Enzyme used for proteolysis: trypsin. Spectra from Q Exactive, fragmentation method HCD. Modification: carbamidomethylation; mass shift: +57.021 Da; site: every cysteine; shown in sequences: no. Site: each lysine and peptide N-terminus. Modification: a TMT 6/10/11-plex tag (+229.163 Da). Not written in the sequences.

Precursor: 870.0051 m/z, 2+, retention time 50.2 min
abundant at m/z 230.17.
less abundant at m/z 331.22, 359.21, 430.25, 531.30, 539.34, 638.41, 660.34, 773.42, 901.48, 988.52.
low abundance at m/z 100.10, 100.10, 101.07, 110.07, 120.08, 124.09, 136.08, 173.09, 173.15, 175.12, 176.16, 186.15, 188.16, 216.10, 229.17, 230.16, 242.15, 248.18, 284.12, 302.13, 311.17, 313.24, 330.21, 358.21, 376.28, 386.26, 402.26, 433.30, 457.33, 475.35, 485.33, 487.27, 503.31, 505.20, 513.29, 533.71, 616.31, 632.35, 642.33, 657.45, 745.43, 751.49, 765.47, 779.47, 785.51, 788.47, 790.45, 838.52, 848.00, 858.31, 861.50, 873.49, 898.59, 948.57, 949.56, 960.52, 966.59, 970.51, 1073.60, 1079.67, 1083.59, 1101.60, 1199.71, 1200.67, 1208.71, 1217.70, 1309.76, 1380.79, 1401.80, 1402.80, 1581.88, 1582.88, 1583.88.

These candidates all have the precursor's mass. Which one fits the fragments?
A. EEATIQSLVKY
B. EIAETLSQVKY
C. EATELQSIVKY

Answer: C
Matched b and y fragment ions: 15 for A, 9 for B and 19 for C.

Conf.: 99%
Assignments: 539.34 -> y2+, 638.41 -> y3+, 751.49 -> y4+, 838.52 -> y5+, 966.59 -> y6+, 1079.67 -> y7+, 1208.71 -> y8+, 1309.76 -> y9+, 1380.79 -> y10+, 359.21 -> b1+, 430.25 -> b2+, 531.30 -> b3+, 660.34 -> b4+, 773.42 -> b5+, 901.48 -> b6+, 988.52 -> b7+, 1101.60 -> b8+, 1200.67 -> b9+, 779.47 -> b10++, 948.57 -> y6-H2O+, 949.56 -> y6-NH3+, 513.29 -> b3-H2O+, 642.33 -> b4-H2O+, 970.51 -> b7-H2O+, 1083.59 -> b8-H2O+, 331.22 -> a1+, 402.26 -> a2+, 503.31 -> a3+, 632.35 -> a4+, 745.43 -> a5+, 873.49 -> a6+, 960.52 -> a7+, 1073.60 -> a8+, 861.50 -> precursor-NH3++, 173.09 -> AT internal, 216.10 -> QS internal, 242.15 -> LQ internal, 284.12 -> ATE-H2O internal, 302.13 -> ATE internal, 457.33 -> VK internal, 657.45 -> SIVK internal, 101.07 -> imm. Q, 136.08 -> imm. Y, 230.17 -> whole tag